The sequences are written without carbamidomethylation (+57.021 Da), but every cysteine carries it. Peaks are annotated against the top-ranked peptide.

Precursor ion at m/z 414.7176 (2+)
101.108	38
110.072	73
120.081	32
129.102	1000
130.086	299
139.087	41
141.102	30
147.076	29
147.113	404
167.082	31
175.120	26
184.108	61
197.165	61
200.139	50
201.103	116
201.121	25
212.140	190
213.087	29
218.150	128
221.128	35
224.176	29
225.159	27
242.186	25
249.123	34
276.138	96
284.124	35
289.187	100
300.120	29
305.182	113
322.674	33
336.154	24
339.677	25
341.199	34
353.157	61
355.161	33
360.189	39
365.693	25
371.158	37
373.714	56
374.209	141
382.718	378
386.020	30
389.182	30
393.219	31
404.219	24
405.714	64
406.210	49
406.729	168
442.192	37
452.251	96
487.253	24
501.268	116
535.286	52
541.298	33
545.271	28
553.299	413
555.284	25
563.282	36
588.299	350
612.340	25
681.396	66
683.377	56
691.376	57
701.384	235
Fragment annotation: 147.11 y1 +K; 218.15 y2 +A; 305.18 y3 +S; 452.25 y4 +F; 553.30 y5 +T; 681.40 y6 +K; 341.20 y6 2+; 276.14 b2 +M[Oxidation]K; 129.10 y1-H2O; 130.09 y1-NH3; 200.14 y2-H2O; 201.12 y2-NH3; 535.29 y5-H2O; 212.14 b2-CH4SO; 382.72 p-CH4SO 2+; 405.71 p-H2O 2+; 336.15 int TFS; 101.11 K immonium; 120.08 F immonium
First choice: M[Oxidation]KTFSAK
Certainty: very high
Precursor error: -0.6 ppm | Explained intensity: 57% | Backbone bonds with an ion: 6 of 6 | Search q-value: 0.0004 | From protein: Large ribosomal subunit protein uL13 (rplM, Q2SZ69) | Species: Burkholderia thailandensis | Neutral mass: 827.421 Da | Residues the ladder does not order: none

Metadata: Species listed for the study: Homo sapiens and Burkholderia thailandensis. The study applies BONCAT labelling (azidonorleucine incorporated through an engineered methionyl-tRNA synthetase, then biotin click chemistry and streptavidin enrichment) to Burkholderia thailandensis. It profiles the bacterial proteome during infection of A549 human lung epithelial cells and compares it with bacterial monoculture in LB. Input lysates and enriched eluates were analysed, with three biological replicates per condition for the quantitative comparison. Experimental condition: extract: total lysate (input); fraction: gel band 10. Digestion of the proteins employed trypsin. Acquisition instrument: Q Exactive.